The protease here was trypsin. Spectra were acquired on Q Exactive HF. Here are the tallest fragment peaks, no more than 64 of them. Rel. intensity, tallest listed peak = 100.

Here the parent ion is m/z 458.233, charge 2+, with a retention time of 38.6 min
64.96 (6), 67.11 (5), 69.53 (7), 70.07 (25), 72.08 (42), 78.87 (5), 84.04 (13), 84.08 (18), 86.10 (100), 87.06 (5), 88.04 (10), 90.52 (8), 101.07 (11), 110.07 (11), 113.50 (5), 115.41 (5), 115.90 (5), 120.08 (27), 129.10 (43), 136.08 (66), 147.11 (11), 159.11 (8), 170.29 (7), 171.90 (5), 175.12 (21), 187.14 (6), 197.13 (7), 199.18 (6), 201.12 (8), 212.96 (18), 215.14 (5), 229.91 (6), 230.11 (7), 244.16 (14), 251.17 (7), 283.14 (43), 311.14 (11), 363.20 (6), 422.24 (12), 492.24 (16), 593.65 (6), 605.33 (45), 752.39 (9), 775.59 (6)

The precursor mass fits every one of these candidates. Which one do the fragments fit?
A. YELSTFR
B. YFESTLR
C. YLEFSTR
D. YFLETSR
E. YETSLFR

D: YFLETSR.

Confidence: 0.98
Ion assignments: 84.04 -> Imm-E-H2O; 86.10 -> Imm-L/I; 120.08 -> Imm-F; 136.08 -> Imm-Y; 175.12 -> y1; 283.14 -> a2; 311.14 -> b2; 363.20 -> y3; 492.24 -> y4; 605.33 -> y5; 752.39 -> y6